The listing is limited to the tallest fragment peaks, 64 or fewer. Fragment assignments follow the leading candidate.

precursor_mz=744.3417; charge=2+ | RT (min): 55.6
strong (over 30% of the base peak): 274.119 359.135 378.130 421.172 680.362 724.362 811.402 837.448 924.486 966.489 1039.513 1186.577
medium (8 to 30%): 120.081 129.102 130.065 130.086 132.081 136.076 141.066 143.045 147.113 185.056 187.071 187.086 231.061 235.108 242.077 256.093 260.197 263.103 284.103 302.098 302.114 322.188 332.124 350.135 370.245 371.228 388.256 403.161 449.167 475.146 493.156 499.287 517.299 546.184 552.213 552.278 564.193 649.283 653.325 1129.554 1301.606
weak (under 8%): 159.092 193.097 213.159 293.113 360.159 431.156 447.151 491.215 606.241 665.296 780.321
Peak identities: y2 +FR = 322.19 | y4 +TE = 552.28 | y5 +T = 653.33 | y6 +A = 724.36 | y7 +L = 837.45 | y8 +E = 966.49 | y9 +Y = 1129.55 | y10 +G = 1186.58 | b2 +DW = 302.11 | b3 +G = 359.14 | b2-H2O = 284.10 | a2 = 274.12 | GYE-H2O internal = 332.12 | GYE internal = 350.14 | imm. F = 120.08 | imm. Y = 136.08 | imm. W = 159.09
Shortlist:
1) DWGYELATTEFR - 0.99
PTMs: none | Elemental formula: C68H94N16O22 | Calculated monoisotopic mass: 1486.6729 Da | Intensity explained: 33% | Cleavages seen: 8 of 11 | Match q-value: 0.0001 | Protein's organism: Synechocystis sp. | Precursor neutral mass: 1486.669 Da

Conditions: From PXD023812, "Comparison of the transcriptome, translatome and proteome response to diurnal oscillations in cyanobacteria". Sample: Synechocystis sp. PCC 6803 substr. GT-I. Sample conditions: strain: PCC 6803 substrain GT-I; material: cells; medium: BG-11; setting: turbidostat photobioreactor, artificial day-night light regime, 7% CO2. Digestion: trypsin. MS/MS on Q Exactive HF, fragmentation by HCD.